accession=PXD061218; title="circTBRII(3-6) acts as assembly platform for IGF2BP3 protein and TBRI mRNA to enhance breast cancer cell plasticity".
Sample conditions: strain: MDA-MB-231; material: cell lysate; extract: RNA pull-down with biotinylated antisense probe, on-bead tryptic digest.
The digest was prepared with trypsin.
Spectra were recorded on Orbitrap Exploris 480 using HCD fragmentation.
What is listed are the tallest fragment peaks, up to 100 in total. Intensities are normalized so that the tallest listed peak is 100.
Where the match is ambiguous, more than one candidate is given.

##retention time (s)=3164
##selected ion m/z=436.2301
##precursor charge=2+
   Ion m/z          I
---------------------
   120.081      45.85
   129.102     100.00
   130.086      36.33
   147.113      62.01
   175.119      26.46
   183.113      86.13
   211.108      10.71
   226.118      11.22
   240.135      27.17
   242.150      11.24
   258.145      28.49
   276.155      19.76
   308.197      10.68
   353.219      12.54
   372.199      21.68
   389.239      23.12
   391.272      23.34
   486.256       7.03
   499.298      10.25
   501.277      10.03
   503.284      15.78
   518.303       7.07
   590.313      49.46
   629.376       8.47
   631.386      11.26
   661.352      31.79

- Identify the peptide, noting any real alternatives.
  1. [Gln->pyro-Glu]-QVASNLEK, secure

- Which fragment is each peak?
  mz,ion
147.113,y1 +K
276.155,y2 +E
389.239,y3 +L
503.284,y4 +N
590.313,y5 +S
661.352,y6 +A
211.108,b2 +[Gln->pyro-Glu]-QV
129.102,y1-H2O
130.086,y1-NH3
258.145,y2-H2O
486.256,y4-NH3
372.199,y7-NH3^2+
183.113,a2

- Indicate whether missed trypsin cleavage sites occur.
  No, none.

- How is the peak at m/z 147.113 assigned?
  m/z 147.113, ion y1, the last residue (K), charge 1+.